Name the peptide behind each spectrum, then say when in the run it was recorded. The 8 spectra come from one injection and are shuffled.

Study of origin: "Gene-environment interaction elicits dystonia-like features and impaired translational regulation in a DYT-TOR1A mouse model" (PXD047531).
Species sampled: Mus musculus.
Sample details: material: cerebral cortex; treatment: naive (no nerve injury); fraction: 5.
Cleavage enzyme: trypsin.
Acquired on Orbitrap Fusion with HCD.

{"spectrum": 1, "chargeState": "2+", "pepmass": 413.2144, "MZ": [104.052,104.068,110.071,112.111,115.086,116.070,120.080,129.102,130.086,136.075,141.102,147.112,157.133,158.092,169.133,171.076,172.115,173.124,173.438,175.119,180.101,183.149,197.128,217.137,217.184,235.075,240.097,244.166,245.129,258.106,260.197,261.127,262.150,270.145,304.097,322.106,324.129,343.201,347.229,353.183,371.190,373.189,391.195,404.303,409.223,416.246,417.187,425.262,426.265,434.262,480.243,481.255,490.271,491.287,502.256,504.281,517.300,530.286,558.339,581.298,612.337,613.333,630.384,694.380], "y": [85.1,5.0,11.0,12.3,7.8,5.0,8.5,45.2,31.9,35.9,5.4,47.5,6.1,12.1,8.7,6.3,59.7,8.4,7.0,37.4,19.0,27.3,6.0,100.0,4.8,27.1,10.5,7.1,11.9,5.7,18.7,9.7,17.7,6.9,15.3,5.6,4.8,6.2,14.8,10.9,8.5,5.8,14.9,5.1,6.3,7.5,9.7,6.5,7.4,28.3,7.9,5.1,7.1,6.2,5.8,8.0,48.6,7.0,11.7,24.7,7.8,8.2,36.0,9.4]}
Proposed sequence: MLM(ox)SSIK 99%
Explained peaks: Imm-M 104.052, y1-H2O 129.102, y1-NH3 130.086, y1 147.112, a2 217.137, b2 245.129, y2 260.197, internal-M(ox)SS-H2O 304.097, internal-M(ox)SS 322.106, y3 347.229, y4-H2O 416.246, y4 434.262, y5-CH4SO 517.300, y5 581.298, y6-CH4SO 630.384, y6 694.380
Retention time: 22.6 min

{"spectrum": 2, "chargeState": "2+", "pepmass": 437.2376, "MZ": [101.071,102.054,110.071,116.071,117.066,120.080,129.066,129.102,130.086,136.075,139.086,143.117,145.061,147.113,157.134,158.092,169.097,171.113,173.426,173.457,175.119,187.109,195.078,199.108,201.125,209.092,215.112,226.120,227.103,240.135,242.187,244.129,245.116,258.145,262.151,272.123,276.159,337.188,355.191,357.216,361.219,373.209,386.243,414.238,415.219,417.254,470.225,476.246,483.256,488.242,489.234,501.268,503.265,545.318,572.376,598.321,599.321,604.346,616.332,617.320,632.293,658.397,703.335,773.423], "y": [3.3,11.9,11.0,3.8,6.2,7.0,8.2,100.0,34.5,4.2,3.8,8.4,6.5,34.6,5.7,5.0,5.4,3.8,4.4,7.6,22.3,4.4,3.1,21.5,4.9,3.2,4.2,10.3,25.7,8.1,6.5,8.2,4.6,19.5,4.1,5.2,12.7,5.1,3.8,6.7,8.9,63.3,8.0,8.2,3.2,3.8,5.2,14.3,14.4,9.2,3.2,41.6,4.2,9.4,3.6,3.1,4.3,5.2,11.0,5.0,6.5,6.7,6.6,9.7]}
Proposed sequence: SGLKDPEK 99%
Explained peaks: Imm-E 102.054, a2 117.066, y1-H2O 129.102, y1-NH3 130.086, b2 145.061, y1 147.113, b3-H2O 240.135, b3 258.145, y2 276.159, internal-LKD 357.216, y3 373.209, b4 386.243, internal-GLKD 414.238, y4-H2O 470.225, b5-H2O 483.256, b5 501.268, b6 598.321, y5 616.332
Retention time: 16.7 min

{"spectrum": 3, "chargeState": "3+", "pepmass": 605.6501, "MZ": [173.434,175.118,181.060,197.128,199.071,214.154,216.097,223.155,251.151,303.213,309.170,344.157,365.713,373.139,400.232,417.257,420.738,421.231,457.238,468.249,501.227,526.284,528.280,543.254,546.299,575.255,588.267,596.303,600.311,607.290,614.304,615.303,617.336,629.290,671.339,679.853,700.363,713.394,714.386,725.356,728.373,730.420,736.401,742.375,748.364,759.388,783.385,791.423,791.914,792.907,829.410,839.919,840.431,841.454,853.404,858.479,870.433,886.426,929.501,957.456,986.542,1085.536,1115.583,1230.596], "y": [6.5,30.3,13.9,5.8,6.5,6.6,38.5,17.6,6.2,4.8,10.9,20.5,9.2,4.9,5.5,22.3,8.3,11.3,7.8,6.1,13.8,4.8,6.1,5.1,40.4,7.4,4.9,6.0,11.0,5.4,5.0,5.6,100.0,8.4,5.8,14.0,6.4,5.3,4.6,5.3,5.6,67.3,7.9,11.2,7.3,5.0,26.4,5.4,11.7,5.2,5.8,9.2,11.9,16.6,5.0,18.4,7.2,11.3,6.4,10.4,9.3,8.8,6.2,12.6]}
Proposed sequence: SQQLKDEGAQLAENKR 99%
Explained peaks: y1 175.118, b2-NH3 199.071, b2 216.097, y2 303.213, y5++ 309.170, b3 344.157, y6++ 365.713, y3-NH3 400.232, y3 417.257, y7-H2O++ 420.738, y7-NH3++ 421.231, b4 457.238, y4-H2O 528.280, b10++ 543.254, y4 546.299, y5-NH3 600.311, y11-NH3++ 607.290, y5 617.336, y12-NH3++ 671.339, y12++ 679.853, b6 700.363, y6-NH3 713.394, y6 730.420, y13++ 736.401, b14-NH3++ 748.364, y14-H2O++ 791.423, y14-NH3++ 791.914, b7 829.410, y7-NH3 841.454, y7 858.479, b8 886.426, y8 929.501, b9 957.456, y9 986.542, b10 1085.536, y10 1115.583, y11 1230.596
Retention time: 21.1 min

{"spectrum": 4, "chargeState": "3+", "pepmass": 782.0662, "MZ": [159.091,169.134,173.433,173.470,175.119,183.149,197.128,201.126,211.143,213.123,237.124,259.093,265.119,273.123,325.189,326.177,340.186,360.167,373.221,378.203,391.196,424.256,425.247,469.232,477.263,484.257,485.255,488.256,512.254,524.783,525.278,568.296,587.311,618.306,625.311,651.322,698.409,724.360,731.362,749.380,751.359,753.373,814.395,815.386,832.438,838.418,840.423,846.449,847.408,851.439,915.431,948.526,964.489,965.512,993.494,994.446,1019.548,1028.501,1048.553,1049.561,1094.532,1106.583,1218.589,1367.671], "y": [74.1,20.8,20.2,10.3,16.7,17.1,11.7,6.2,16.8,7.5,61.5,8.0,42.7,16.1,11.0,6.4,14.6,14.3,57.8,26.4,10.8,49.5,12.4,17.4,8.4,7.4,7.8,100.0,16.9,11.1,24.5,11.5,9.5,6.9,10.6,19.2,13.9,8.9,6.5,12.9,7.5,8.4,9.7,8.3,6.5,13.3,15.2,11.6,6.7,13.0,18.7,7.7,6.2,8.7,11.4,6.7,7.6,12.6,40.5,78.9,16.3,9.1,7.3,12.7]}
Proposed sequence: TYLVSGQPLEEVITYYPPM(ox)K 99%
Explained peaks: a2 237.124, b2 265.119, internal-SGQ 273.123, internal-PLE 340.186, b3 378.203, y3 391.196, y4-CH4SO 424.256, internal-PLEE 469.232, b4 477.263, y4 488.256, internal-PLEEV 568.296, y5 651.322, b7-H2O 731.362, b7 749.380, y6 814.395, b8 846.449, y7 915.431, y8 1028.501, y11-H2O 1367.671
Retention time: 35.9 min

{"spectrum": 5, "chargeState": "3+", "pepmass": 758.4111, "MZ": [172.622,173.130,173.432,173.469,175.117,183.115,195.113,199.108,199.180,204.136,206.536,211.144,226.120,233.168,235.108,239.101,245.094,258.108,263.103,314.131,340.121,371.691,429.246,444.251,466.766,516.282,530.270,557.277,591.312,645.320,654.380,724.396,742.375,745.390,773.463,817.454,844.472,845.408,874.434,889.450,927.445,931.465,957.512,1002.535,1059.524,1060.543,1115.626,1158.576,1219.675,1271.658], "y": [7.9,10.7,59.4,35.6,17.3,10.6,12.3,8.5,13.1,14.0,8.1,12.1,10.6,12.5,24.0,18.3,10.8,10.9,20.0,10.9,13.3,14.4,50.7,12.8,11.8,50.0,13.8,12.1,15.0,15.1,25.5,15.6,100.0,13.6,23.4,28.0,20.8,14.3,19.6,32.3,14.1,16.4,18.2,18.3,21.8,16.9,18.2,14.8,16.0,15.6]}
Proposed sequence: KSLDPLYNQVLLFPESPQGK 99%
Explained peaks: b2-NH3 199.108, y2 204.136, internal-PL 211.144, internal-PQ 226.120, y7++ 371.691, y4 429.246, b4 444.251, y5 516.282, b9++ 530.270, y6 645.320, b6 654.380, y7 742.375, b7 817.454, y8 889.450, y9 1002.535, y10 1115.626
Retention time: 34.7 min

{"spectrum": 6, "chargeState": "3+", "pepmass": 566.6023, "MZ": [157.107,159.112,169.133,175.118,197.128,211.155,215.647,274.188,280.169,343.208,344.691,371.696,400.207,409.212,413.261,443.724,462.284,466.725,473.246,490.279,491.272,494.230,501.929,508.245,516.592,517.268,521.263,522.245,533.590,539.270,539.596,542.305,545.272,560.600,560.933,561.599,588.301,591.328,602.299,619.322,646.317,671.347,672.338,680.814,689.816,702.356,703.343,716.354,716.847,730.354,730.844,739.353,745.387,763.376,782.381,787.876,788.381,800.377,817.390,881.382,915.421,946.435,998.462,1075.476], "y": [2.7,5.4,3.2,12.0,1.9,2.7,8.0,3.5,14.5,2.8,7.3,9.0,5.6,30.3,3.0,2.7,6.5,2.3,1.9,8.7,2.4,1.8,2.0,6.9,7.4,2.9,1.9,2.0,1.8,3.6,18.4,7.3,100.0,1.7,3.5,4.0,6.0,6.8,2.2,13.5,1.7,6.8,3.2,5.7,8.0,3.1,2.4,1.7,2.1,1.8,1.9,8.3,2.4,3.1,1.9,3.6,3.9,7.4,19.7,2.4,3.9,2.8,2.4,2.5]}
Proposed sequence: RVSFEM(ox)DEEERVR 99%
Explained peaks: y1-H2O 157.107, y1 175.118, y3++ 215.647, y2 274.188, y4++ 280.169, b3 343.208, y5++ 344.691, y6-H2O++ 400.207, y6++ 409.212, y3-NH3 413.261, a4 462.284, y7++ 466.725, b4-NH3 473.246, b4 490.279, y4-NH3 542.305, parent-CH4SO+++ 545.272, parent-H2O+++ 560.600, a5 591.328, b5-NH3 602.299, b5 619.322, y5-NH3 671.347, b6-CH4SO 702.356, b7-CH4SO 817.390, b7 881.382, y7-NH3 915.421, b9-CH4SO 1075.476
Retention time: 22.2 min

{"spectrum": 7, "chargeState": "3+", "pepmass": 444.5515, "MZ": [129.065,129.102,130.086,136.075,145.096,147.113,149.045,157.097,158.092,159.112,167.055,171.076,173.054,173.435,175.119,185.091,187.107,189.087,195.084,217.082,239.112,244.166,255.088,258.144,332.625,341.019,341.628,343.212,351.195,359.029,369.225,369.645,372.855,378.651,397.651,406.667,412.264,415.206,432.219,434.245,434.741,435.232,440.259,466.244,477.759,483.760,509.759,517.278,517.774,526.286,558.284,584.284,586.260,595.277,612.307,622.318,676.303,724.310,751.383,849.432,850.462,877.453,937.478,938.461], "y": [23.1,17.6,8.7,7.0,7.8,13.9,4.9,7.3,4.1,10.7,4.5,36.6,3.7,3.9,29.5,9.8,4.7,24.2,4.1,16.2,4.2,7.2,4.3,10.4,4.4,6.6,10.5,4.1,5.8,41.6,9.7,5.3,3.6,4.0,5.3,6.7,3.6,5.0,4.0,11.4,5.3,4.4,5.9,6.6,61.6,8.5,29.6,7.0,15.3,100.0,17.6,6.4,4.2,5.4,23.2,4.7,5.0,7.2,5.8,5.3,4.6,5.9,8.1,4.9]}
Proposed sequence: TDPSVRPM(ox)QER 99%
Explained peaks: y1-NH3 158.092, y1 175.119, a2 189.087, b2 217.082, y3 432.219, y7-CH4SO++ 434.245, y7++ 466.244, y8-CH4SO++ 477.759, y8++ 509.759, y9-CH4SO++ 526.286, y9++ 558.284, y5-CH4SO 612.307, y5 676.303
Retention time: 17.7 min

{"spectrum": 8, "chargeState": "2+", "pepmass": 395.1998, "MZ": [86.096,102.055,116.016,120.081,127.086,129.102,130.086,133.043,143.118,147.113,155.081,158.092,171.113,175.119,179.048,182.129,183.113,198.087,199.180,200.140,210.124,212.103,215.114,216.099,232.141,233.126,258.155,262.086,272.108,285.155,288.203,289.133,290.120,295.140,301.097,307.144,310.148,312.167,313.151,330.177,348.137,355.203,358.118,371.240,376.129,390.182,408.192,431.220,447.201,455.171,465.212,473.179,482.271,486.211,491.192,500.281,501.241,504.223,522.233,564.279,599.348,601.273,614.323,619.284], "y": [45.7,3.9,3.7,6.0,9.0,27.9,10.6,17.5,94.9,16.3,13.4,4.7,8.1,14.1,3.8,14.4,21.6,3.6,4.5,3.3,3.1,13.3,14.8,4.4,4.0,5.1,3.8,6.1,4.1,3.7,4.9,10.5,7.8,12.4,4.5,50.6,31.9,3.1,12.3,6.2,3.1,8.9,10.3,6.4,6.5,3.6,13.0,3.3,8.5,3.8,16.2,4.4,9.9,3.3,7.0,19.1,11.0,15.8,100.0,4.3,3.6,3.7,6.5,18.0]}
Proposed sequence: GLPGGTC(cam)K 99%
Explained peaks: Imm-L/I 86.096, internal-PG-CO 127.086, y1-H2O 129.102, y1-NH3 130.086, Imm-C(cam) 133.043, a2 143.118, y1 147.113, internal-PG 155.081, b2 171.113, internal-GGT-H2O 198.087, internal-PGG 212.103, internal-GGT 216.099, internal-TC(cam) 262.086, y2-H2O 289.133, y2-NH3 290.120, y2 307.144, y6++ 310.148, internal-PGGT 313.151, internal-GGTC(cam) 376.129, y3-H2O 390.182, y3 408.192, y4-H2O 447.201, y4 465.212, internal-PGGTC(cam) 473.179, y5-H2O 504.223, y5 522.233, y6-H2O 601.273, y6 619.284
Retention time: 19.5 min